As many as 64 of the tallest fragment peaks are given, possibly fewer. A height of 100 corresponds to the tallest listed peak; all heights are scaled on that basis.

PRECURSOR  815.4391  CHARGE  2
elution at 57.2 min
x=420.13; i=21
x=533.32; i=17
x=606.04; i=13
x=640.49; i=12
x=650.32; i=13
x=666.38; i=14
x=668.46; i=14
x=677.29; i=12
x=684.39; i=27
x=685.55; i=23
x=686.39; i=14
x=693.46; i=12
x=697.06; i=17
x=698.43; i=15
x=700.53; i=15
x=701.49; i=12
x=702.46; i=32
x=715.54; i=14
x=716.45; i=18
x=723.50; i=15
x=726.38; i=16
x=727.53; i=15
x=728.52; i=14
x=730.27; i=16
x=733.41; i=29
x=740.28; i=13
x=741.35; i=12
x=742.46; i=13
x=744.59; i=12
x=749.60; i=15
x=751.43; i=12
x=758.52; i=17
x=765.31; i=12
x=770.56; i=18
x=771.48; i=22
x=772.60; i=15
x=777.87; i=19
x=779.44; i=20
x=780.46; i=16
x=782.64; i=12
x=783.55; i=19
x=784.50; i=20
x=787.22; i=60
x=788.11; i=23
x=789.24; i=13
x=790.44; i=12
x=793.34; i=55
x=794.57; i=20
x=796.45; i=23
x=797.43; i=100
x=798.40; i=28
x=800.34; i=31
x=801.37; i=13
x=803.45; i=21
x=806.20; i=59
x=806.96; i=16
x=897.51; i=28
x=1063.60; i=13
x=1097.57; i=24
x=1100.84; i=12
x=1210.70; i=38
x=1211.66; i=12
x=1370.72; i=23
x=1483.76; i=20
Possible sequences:
- IPTAALGC[+57.0215]ISLLC[+57.0215]LQ [0.99]
PTMs: carbamidomethylation on C8 and carbamidomethylation on C13
Elemental formula: C71H124N18O21S2
Theoretical neutral mass: 1628.8630 Da
Fragment ions:
806.20,precursor-H2O++
1210.70,b12
733.41,y6
897.51,b9
1097.57,b11
1370.72,b13
420.13,y3
1483.76,b14
784.50,b8
533.32,y4
1063.60,y9
1211.66,b12 isotope

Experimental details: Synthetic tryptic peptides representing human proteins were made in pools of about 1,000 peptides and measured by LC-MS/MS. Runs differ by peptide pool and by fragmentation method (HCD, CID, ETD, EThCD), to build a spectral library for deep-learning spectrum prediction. Experimental condition: run type: standard; material: synthetic tryptic peptide pool. The peptide ions were fragmented by CID; the mass spectrometer was Orbitrap Fusion ETD. Fragment m/z values are accurate only to about 0.5. The sample consists of synthetic peptides.